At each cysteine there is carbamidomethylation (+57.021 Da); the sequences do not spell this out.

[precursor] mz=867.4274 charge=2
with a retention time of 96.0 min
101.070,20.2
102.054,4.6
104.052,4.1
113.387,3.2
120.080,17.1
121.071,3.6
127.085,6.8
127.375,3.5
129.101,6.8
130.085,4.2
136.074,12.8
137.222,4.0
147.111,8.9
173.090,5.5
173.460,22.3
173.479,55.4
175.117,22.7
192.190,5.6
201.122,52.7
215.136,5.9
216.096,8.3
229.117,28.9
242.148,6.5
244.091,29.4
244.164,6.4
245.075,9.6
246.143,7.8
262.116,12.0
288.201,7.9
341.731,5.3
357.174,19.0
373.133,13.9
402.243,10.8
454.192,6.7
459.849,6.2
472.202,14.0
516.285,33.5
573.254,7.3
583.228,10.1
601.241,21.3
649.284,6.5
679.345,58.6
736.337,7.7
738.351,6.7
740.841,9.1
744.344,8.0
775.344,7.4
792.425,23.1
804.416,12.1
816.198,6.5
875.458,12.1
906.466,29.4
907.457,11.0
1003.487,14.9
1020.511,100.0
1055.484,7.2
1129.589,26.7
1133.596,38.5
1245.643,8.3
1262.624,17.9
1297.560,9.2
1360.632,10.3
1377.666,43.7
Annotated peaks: 1020.51 y8, 679.35 y5, 201.12 a2, 1377.67 y11, 1133.60 y9, 516.29 y4, 244.09 int. QD, 906.47 y7, 229.12 b2, 792.43 y6, 175.12 y1, 601.24 b5, 101.07 imm. Q, 357.17 b3, 1262.62 y10, 1003.49 y8-NH3, 472.20 b4, 373.13 int. QDE, 136.07 imm. Y, 402.24 y3, 1360.63 y11-NH3, 583.23 b5-H2O, 245.08 int. DE, 216.10 int. QD-CO, 288.20 y2, 1055.48 b9, 454.19 b4-H2O, 242.15 int. LQ, 102.05 imm. E
Leading candidate: DLQDEINNLYNNIR
Est. probability: 99%
Chemical formula: C73H116N22O27; Precursor mass error: +1.3 ppm; Intensity explained: 67%; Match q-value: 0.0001; Observed mass: 1732.840 Da; Residues whose order the peaks leave open: D1-L2

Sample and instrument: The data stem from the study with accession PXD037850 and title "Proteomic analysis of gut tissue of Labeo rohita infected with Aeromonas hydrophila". organism=Labeo rohita. Sample conditions: material: intestine tissue; treatment: vehicle (PBS injection); time: 48 hours post infection. The sample was digested using trypsin. Setup: Orbitrap Fusion, HCD.